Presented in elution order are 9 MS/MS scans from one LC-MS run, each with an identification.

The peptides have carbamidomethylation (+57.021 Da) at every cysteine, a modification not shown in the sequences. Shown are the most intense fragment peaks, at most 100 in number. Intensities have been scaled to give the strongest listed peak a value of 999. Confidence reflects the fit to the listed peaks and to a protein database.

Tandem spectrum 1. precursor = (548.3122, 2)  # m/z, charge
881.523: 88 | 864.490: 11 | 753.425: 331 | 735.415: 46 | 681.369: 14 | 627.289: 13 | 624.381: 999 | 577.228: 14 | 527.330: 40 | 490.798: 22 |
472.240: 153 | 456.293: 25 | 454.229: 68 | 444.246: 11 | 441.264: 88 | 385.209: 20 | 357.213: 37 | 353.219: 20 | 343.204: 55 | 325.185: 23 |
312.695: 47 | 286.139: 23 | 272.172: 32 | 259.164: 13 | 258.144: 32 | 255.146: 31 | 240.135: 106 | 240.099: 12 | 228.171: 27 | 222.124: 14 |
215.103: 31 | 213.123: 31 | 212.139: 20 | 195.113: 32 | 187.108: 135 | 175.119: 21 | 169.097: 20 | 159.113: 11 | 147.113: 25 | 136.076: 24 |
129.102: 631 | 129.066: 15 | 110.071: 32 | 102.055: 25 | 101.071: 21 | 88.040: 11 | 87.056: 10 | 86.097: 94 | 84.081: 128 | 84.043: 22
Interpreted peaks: 84.081 (Imm-K-NH3); 86.097 (Imm-L/I); 88.040 (a1); 102.055 (Imm-E); 169.097 (internal-PA); 175.119 (y1); 187.108 (a2); 215.103 (b2); 228.171 (internal-VK); 240.135 (internal-KE-H2O); 255.146 (y2-NH3); 258.144 (internal-KE); 272.172 (y2); 312.695 (y6^2); 325.185 (b3-H2O); 353.219 (internal-PALA); 357.213 (internal-VKE); 441.264 (y8^2); 444.246 (a4); 454.229 (b4-H2O); 456.293 (y4); 472.240 (b4); 490.798 (y9^2); 527.330 (y5); 624.381 (y6); 864.490 (y8-NH3); 881.523 (y8)
Top hit: DVKEPALAPR (confidence 0.99)
Molecular formula: C48H82N14O15 | Monoisotopic mass: 1094.6084 Da | Explained intensity: 62% | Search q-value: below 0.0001 | Species: Sordaria macrospora

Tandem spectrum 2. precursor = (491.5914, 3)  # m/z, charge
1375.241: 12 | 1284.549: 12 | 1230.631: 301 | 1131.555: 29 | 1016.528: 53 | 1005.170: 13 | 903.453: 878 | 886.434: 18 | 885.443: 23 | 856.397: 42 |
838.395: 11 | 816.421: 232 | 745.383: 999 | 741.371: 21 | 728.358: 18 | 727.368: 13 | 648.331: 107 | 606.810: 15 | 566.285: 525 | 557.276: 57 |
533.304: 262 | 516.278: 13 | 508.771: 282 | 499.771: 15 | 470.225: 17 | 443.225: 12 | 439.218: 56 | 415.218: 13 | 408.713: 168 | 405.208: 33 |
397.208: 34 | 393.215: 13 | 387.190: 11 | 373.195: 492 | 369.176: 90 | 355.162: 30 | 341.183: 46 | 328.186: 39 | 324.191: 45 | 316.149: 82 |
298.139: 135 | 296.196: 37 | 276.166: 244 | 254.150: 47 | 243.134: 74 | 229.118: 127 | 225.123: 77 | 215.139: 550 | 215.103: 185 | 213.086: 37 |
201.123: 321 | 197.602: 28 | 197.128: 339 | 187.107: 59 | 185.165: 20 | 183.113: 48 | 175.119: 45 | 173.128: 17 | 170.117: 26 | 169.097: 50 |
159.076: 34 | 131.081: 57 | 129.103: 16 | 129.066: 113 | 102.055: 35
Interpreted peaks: 102.055 (a1); 131.081 (internal-SA-CO); 159.076 (internal-SA); 169.097 (internal-AP); 173.128 (internal-LS-CO); 175.119 (y1); 183.113 (internal-LS-H2O); 187.107 (internal-VD-CO); 201.123 (internal-LS); 213.086 (internal-PD); 215.103 (internal-VD); 215.139 (a2); 225.123 (b2-H2O); 229.118 (internal-DL); 243.134 (b2); 276.166 (y2); 298.139 (internal-DLS-H2O); 316.149 (internal-DLS); 324.191 (b3-H2O); 328.186 (internal-IVD); 341.183 (internal-PDK); 373.195 (y6^2); 387.190 (internal-DLSA); 405.208 (y3); 408.713 (y7^2); 415.218 (internal-VDLS); 439.218 (b4-H2O); 443.225 (y8-H2O^2); 470.225 (internal-PDKE); 499.771 (y9-H2O^2); 508.771 (y9^2); 516.278 (y4-NH3); 533.304 (y4); 557.276 (y10-H2O^2); 566.285 (y10^2); 606.810 (y11-H2O^2); 648.331 (y5); 727.368 (y6-H2O); 728.358 (y6-NH3); 745.383 (y6); 816.421 (y7); 885.443 (y8-H2O); 886.434 (y8-NH3); 903.453 (y8); 1016.528 (y9); 1131.555 (y10); 1230.631 (y11)
Top hit: EIVDLSAPDKETR (confidence 0.99)
Molecular formula: C62H105N17O24 | Monoisotopic mass: 1471.7518 Da | Explained intensity: 88% | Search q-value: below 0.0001 | Species: Sordaria macrospora

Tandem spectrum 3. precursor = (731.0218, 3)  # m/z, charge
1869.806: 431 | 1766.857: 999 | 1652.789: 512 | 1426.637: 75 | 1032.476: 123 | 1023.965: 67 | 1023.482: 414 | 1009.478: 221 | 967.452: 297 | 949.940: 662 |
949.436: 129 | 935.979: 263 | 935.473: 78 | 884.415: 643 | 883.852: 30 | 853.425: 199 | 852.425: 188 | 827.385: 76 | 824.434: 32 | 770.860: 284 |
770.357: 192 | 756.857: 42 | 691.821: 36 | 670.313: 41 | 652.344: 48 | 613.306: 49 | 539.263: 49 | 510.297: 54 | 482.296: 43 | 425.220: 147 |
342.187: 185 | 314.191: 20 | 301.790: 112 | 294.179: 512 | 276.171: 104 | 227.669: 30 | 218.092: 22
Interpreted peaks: 276.171 (y2-H2O); 294.179 (y2); 314.191 (a4); 342.187 (b4); 425.220 (y3); 539.263 (y4); 652.344 (y5); 670.313 (y11^2); 770.357 (b16^2); 770.860 (b16^2 isotope); 824.434 (a10); 852.425 (b10); 853.425 (b10 isotope); 949.436 (b19^2); 967.452 (b11); 1023.482 (y19-NH3^2); 1652.789 (b17)
Top hit: AGGRPGLGGEDREESALNMFK (confidence 0.90)
Molecular formula: C91H147N29O32S | Monoisotopic mass: 2190.0488 Da | Explained intensity: 45% | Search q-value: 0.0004 | Species: Sordaria macrospora

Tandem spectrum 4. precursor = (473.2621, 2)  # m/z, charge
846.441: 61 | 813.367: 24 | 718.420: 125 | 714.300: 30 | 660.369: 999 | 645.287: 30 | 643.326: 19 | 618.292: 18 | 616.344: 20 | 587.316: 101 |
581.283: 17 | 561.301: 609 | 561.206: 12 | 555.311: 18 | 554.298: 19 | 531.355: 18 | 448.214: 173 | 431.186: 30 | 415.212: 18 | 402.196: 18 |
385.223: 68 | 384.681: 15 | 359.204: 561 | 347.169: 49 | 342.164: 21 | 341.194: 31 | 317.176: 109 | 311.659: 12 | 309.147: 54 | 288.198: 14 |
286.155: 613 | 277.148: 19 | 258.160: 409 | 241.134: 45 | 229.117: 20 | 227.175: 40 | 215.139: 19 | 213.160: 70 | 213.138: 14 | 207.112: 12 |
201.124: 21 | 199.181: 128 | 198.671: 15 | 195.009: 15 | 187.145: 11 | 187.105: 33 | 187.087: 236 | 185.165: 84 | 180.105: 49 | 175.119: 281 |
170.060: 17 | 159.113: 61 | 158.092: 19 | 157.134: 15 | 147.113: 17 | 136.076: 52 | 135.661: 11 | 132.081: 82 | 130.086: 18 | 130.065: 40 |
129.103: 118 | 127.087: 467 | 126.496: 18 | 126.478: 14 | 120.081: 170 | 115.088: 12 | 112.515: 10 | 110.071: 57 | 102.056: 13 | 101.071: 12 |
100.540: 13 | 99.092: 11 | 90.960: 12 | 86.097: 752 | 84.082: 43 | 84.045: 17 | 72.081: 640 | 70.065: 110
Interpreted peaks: 72.081 (Imm-V); 86.097 (Imm-L/I); 158.092 (y1-NH3); 175.119 (y1); 185.165 (internal-VL-CO); 187.145 (internal-LT-CO); 213.160 (internal-VL); 215.139 (internal-LT); 258.160 (a2); 286.155 (b2); 347.169 (y3); 385.223 (b3); 415.212 (y7-NH3^2); 431.186 (y4-NH3); 448.214 (y4); 561.301 (y5); 660.369 (y6); 846.441 (y7)
Top hit: VWVLTGDR (confidence 0.99)
Molecular formula: C43H68N12O12 | Monoisotopic mass: 944.5080 Da | Explained intensity: 59% | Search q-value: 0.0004 | Species: Sordaria macrospora

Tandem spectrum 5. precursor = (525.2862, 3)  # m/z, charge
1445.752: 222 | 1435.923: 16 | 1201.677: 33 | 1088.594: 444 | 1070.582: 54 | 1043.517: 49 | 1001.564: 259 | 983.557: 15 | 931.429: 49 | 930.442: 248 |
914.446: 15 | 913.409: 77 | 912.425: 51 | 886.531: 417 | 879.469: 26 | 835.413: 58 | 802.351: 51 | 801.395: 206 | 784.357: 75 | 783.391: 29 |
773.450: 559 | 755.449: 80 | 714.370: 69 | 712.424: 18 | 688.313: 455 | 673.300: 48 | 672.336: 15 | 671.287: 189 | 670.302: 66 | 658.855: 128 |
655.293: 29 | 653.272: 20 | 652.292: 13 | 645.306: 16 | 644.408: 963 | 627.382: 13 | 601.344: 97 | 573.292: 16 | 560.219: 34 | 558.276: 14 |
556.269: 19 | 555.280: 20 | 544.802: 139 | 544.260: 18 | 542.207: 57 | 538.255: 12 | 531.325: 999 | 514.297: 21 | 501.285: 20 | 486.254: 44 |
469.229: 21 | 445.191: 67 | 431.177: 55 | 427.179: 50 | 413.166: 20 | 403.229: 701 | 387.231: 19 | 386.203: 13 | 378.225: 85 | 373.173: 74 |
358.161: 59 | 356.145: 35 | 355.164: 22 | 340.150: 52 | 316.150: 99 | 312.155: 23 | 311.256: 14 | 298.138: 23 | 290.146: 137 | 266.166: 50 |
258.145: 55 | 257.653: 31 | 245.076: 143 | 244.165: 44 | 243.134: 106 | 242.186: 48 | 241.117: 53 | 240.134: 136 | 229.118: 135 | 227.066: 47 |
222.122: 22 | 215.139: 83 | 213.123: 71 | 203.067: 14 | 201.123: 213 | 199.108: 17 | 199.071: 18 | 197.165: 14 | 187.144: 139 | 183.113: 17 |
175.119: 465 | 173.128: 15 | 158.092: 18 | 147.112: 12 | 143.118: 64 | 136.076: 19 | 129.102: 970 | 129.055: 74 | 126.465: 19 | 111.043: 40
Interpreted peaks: 158.092 (y1-NH3); 173.128 (internal-LS-CO); 175.119 (y1); 183.113 (internal-LS-H2O); 201.123 (internal-LS); 203.067 (internal-SD); 215.139 (internal-LE-CO); 227.066 (internal-ED-H2O); 229.118 (internal-DL); 240.134 (b2-H2O); 241.117 (b2-NH3); 242.186 (internal-IK); 243.134 (internal-LE); 245.076 (internal-ED); 257.653 (y4-NH3^2); 258.145 (b2); 266.166 (y4^2); 290.146 (y2); 298.138 (internal-DLS-H2O); 316.150 (internal-DLS); 340.150 (internal-EDL-H2O); 355.164 (b3-H2O); 356.145 (b3-NH3); 358.161 (internal-EDL); 373.173 (b3); 378.225 (y6-H2O^2); 386.203 (y3-NH3); 387.231 (y6^2); 403.229 (y3); 431.177 (internal-DLSD); 445.191 (internal-EDLS); 469.229 (b4-NH3); 486.254 (b4); 501.285 (y8^2); 514.297 (y4-NH3); 531.325 (y4); 544.802 (y9^2); 555.280 (b5-H2O); 573.292 (b5); 601.344 (y10^2); 627.382 (y5-NH3); 644.408 (y5); 658.855 (y11^2); 670.302 (b6-H2O); 671.287 (b6-NH3); 688.313 (b6); 714.370 (y12-H2O^2); 755.449 (y6-H2O); 773.450 (y6); 783.391 (b7-H2O); 801.395 (b7); 886.531 (y7); 912.425 (b8-H2O); 913.409 (b8-NH3); 930.442 (b8); 983.557 (y8-H2O); 1001.564 (y8); 1043.517 (b9); 1070.582 (y9-H2O); 1088.594 (y9); 1201.677 (y10); 1445.752 (y12)
Top hit: KEDLSDLEIKLDR (confidence 0.99)
Molecular formula: C67H116N18O25 | Monoisotopic mass: 1572.8359 Da | Explained intensity: 80% | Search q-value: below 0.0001 | Species: Sordaria macrospora

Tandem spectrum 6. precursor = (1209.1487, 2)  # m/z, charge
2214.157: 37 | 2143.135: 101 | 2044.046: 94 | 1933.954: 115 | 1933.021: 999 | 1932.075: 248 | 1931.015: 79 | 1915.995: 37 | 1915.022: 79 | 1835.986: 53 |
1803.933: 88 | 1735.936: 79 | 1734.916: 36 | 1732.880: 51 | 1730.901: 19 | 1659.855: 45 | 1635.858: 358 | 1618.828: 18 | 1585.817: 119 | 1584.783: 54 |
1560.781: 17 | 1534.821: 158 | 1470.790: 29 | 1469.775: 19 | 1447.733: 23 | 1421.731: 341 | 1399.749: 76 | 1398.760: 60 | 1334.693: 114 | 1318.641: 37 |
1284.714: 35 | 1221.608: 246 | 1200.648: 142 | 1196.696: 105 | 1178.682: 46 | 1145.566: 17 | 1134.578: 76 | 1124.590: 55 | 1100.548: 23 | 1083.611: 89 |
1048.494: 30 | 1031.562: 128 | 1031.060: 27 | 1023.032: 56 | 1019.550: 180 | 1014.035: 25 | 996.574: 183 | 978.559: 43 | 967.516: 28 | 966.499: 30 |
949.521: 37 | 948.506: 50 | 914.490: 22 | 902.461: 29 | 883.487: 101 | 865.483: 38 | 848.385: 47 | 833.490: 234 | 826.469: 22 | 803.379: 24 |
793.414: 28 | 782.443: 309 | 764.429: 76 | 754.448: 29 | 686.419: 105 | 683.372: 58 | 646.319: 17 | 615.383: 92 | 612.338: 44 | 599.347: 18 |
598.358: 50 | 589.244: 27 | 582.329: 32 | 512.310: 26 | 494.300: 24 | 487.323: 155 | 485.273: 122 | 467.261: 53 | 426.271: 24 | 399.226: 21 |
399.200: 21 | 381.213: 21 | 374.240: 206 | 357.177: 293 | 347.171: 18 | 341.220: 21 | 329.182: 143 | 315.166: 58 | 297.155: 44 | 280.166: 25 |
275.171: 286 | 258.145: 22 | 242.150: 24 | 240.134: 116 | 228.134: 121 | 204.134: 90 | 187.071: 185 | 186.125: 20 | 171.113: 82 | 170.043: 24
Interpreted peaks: 171.113 (b2); 186.125 (y2-H2O); 187.071 (internal-GE); 204.134 (y2); 228.134 (b3); 242.150 (internal-QL); 258.145 (y3-NH3); 275.171 (y3); 297.155 (internal-GEK-H2O); 315.166 (internal-GEK); 329.182 (a4); 341.220 (internal-QLV); 347.171 (internal-FAQ); 357.177 (b4); 374.240 (y4); 399.226 (internal-PTVT); 426.271 (internal-KPTV); 467.261 (b5-H2O); 485.273 (b5); 487.323 (y5); 512.310 (internal-PTVTL); 582.329 (b6); 598.358 (y6-NH3); 615.383 (y6); 683.372 (b7); 686.419 (y7); 754.448 (a8); 764.429 (b8-H2O); 782.443 (b8); 833.490 (y8); 865.483 (b9-H2O); 883.487 (b9); 948.506 (y9); 978.559 (b10-H2O); 996.574 (b10); 1014.035 (b20-NH3^2); 1019.550 (y10); 1031.060 (y20^2); 1083.611 (b11); 1134.578 (y11); 1178.682 (b12-H2O); 1196.696 (b12); 1200.648 (p-NH3^2); 1221.608 (y12); 1334.693 (y13); 1398.760 (b14); 1421.731 (y14); 1469.775 (b15); 1470.790 (b15 isotope); 1534.821 (y15); 1618.828 (y16-NH3); 1635.858 (y16); 1734.916 (y17); 1835.986 (y18); 1915.022 (y19-H2O); 1915.995 (y19-NH3); 1933.021 (y19); 2044.046 (b20); 2143.135 (b21); 2214.157 (b22)
Top hit: GLGEKPTVTLSLSDADFAQLVAGK (confidence 0.99)
Molecular formula: C107H177N27O36 | Monoisotopic mass: 2416.2850 Da | Explained intensity: 77% | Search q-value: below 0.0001 | Species: Sordaria macrospora

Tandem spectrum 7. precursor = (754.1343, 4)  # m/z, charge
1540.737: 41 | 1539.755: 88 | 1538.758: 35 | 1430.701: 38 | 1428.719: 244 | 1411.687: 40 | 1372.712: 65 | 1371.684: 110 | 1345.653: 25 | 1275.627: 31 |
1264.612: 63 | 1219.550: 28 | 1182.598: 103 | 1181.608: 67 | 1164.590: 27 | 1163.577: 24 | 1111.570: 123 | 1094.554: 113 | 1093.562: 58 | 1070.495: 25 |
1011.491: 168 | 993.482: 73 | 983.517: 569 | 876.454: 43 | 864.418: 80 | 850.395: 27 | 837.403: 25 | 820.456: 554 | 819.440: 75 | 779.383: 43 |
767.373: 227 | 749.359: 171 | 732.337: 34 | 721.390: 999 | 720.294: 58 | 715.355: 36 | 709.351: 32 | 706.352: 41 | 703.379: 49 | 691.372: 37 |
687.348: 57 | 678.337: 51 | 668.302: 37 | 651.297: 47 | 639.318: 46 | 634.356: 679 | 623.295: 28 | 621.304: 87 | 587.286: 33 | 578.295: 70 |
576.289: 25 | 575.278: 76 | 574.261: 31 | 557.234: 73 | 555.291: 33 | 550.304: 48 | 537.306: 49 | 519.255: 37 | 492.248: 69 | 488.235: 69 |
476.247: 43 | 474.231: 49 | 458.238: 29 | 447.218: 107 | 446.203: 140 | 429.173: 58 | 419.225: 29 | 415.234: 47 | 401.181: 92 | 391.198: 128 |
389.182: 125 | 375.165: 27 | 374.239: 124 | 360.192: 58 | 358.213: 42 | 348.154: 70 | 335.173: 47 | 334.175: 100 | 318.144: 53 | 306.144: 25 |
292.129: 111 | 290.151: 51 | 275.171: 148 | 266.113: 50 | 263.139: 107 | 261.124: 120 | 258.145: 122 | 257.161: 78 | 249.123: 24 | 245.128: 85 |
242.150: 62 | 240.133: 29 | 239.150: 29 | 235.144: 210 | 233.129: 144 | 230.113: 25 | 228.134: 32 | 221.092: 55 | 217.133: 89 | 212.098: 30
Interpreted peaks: 221.092 (internal-GY); 228.134 (internal-VQ); 230.113 (internal-QT); 233.129 (internal-PY-CO); 235.144 (a2); 242.150 (internal-LQ); 245.128 (b2-H2O); 249.123 (internal-TF); 257.161 (y2-H2O); 258.145 (y2-NH3); 261.124 (internal-PY); 263.139 (b2); 275.171 (y2); 292.129 (internal-YQ); 306.144 (internal-TFG); 318.144 (internal-GPY); 334.175 (internal-LGY); 348.154 (internal-SPY); 358.213 (internal-PFL); 360.192 (internal-PYV); 374.239 (y3); 389.182 (internal-PYQ); 391.198 (b3); 415.234 (internal-PFLG); 446.203 (internal-QGPY); 474.231 (b4-H2O); 492.248 (b4); 537.306 (y4); 578.295 (internal-PFLGY); 621.304 (b5-H2O); 634.356 (y5); 639.318 (b5); 703.379 (y6-H2O); 706.352 (y12-NH3^2); 721.390 (y6); 749.359 (b7-H2O); 767.373 (b7); 820.456 (y7); 864.418 (b8); 983.517 (y8); 993.482 (b9-H2O); 1011.491 (b9); 1093.562 (y9-H2O); 1094.554 (y9-NH3); 1111.570 (y9); 1163.577 (b11-H2O); 1164.590 (b11-NH3); 1181.608 (b11); 1371.684 (y11); 1411.687 (y12-NH3); 1428.719 (y12); 1538.758 (y13-H2O); 1539.755 (y13-NH3)
Top hit: VYQTFGAPFLGYLQGPYQYVSPYVQK (confidence 0.99)
Molecular formula: C147H205N31O38 | Monoisotopic mass: 3012.5062 Da | Explained intensity: 77% | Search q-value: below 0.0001 | Species: Sordaria macrospora

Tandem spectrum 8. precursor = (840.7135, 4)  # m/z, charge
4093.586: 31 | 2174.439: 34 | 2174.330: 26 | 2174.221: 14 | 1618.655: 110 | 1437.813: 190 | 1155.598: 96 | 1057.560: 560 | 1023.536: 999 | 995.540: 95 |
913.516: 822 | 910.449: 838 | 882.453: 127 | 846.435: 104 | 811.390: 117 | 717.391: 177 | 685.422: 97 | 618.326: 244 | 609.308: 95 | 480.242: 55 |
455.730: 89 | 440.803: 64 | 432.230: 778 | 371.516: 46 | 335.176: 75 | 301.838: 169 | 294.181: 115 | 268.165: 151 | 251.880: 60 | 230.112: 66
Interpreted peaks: 268.165 (internal-PAV); 335.176 (y3); 432.230 (y4); 455.730 (b8^2); 609.308 (b5); 618.326 (y6); 717.391 (y7); 811.390 (b7); 846.435 (b15-NH3^2); 882.453 (a8); 910.449 (b8); 913.516 (y9); 995.540 (a9); 1023.536 (b9); 1057.560 (y11); 1437.813 (y15)
Top hit: RHSLDAMVLPTLWSTTLPAVLGSPVVSVPMGK (confidence 0.90)
Molecular formula: C152H251N39O42S2 | Monoisotopic mass: 3358.8145 Da | Explained intensity: 85% | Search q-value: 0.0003 | Species: Sordaria macrospora

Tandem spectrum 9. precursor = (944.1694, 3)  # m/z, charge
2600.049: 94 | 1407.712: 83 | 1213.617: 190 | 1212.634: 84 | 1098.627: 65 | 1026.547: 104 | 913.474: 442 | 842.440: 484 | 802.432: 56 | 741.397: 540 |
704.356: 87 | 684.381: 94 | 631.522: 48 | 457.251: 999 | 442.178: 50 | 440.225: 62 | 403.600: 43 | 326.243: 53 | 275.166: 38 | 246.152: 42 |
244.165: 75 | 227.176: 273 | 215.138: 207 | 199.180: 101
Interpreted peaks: 199.180 (a2); 227.176 (b2); 246.152 (y2); 326.243 (b3); 440.225 (y4-NH3); 457.251 (y4); 684.381 (y6); 741.397 (y7); 802.432 (b8); 842.440 (y8); 913.474 (y9); 1212.634 (y12)
Top hit: ILVFASGNGSNFQALVDALATGNIPNAR (confidence 0.90)
Molecular formula: C125H200N36O39 | Monoisotopic mass: 2829.4773 Da | Explained intensity: 75% | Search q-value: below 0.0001 | Species: Sordaria macrospora

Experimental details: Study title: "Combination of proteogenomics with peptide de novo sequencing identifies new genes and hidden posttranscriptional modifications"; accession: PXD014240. Organism(s): Sordaria macrospora. Experimental condition: strain: R19027 (wild type); genotype: wild type; genome: PRJNA391581; material: mycelium; time: 7 days; medium: BMM liquid medium; method: trypsin digestion, pH 8. The proteins were cleaved with trypsin.